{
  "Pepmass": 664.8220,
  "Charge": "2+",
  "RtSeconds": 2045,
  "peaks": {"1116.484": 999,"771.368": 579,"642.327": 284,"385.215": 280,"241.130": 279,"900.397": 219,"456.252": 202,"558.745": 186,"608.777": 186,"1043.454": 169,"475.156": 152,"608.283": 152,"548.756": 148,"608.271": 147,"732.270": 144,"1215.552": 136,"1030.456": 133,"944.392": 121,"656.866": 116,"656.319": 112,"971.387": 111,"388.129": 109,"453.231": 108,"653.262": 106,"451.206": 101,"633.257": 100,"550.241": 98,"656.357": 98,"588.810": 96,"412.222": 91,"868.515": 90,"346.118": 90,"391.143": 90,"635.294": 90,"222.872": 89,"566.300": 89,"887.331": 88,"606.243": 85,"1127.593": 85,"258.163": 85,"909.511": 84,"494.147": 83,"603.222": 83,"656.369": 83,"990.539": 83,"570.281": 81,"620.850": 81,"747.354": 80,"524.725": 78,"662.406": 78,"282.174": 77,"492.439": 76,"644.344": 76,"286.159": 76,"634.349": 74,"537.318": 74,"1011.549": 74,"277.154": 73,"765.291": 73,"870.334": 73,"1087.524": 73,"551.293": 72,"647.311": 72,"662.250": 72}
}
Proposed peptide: IVSEEEWAHTK (prob. 99%)
Modified residues: none
Chemical formula: C59H89N15O20
Monoisotopic mass: 1327.6408 Da
Cleavages seen: 6 of 10
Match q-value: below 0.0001
Assigned peaks:
y3: 385.215
y4: 456.252
y5: 642.327
y6: 771.368
y9: 1116.484
y9^2: 558.745
y10: 1215.552
y10^2: 608.283
int SEE: 346.118
int EEE: 388.129

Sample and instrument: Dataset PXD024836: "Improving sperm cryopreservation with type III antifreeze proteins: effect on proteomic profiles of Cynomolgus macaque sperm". enzyme=trypsin. MS instrument: timsTOF Pro.